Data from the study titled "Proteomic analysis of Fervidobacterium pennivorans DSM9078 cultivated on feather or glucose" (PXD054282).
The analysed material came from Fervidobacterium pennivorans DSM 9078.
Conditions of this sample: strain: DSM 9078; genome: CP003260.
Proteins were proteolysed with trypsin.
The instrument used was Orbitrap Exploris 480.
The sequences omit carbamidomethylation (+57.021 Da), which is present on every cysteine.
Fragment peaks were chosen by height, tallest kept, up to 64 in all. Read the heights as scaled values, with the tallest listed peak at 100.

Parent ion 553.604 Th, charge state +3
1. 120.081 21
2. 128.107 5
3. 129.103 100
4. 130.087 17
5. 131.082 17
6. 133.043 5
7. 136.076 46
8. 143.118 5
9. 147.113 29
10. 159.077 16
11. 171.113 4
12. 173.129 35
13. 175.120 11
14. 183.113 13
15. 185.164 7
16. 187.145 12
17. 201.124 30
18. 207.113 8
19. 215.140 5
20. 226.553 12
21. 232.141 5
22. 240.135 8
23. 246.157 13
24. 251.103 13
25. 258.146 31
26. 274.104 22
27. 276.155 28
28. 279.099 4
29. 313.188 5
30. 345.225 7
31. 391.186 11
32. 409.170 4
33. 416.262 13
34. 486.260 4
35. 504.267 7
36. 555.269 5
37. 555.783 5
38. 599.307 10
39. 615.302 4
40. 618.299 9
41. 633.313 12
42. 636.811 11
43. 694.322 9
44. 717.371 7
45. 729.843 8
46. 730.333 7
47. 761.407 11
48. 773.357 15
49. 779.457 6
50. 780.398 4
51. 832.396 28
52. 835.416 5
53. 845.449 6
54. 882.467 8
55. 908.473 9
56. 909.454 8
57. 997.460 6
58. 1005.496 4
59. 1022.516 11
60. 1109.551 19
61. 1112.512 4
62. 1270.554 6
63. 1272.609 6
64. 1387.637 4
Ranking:
#1 ISADYSNFKEIDEK (99%)
Calculated monoisotopic mass: 1657.7835 Da
Matched intensity: 69%
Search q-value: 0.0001
From protein: Peptide chain release factor 1 (prfA, H9UBJ6)
Protein positions: 31-44
Measured neutral mass: 1657.790 Da
Order taken from the database: none
Ions assigned:
* 147.11 = y1
* 276.16 = y2
* 391.19 = y3
* 504.27 = y4
* 633.31 = y5
* 761.41 = y6
* 908.47 = y7
* 1022.52 = y8
* 1109.55 = y9
* 1272.61 = y10
* 636.81 = y10++
* 1387.64 = y11
* 694.32 = y11++
* 729.84 = y12++
* 773.36 = y13++
* 201.12 = b2
* 129.10 = y1-H2O
* 130.09 = y1-NH3
* 258.15 = y2-H2O
* 486.26 = y4-H2O
* 615.30 = y5-H2O
* 1005.50 = y8-NH3
* 183.11 = b2-H2O
* 173.13 = a2
* 131.08 = SA-CO internal
* 159.08 = SA internal
* 251.10 = YS internal
* 274.10 = SAD internal
* 279.10 = DY internal
* 120.08 = immonium F
* 136.08 = immonium Y